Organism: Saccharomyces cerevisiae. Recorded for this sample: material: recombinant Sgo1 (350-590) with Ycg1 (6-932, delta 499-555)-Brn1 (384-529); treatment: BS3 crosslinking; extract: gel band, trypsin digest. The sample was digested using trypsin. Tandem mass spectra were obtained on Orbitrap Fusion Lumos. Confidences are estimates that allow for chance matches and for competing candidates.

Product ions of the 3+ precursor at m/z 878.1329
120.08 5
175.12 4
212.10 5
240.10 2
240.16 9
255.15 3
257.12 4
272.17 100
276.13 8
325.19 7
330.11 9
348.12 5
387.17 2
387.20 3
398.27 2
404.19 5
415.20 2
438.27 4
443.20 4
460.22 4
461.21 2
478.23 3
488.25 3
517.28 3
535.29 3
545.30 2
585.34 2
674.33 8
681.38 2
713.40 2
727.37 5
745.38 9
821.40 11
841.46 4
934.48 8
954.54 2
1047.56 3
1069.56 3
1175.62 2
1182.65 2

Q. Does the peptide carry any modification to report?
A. Yes, record oxidation on M4.

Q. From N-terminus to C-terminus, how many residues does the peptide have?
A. 21 residues.

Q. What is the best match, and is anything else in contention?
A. REAM[Oxidation]LKPNIIFQQLLFWTDPR
How sure: 90%
Not ruled out: nothing close

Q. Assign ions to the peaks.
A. 120.08 -> imm. F | 175.12 -> y1 | 212.10 -> PN internal | 255.15 -> y2-NH3 | 257.12 -> QQ internal | 272.17 -> y2 | 276.13 -> FQ internal | 325.19 -> PNI internal | 330.11 -> EAM[Oxidation]-H2O internal | 348.12 -> EAM[Oxidation] internal | 387.20 -> y3 | 404.19 -> FQQ internal | 438.27 -> PNII internal | 461.21 -> EAM[Oxidation]L internal | 488.25 -> y4 | 517.28 -> IFQQ internal | 585.34 -> PNIIF internal | 674.33 -> y5 | 713.40 -> PNIIFQ internal | 821.40 -> y6 | 841.46 -> b14-NH3^2 | 934.48 -> y7 | 1047.56 -> y8 | 1175.62 -> y9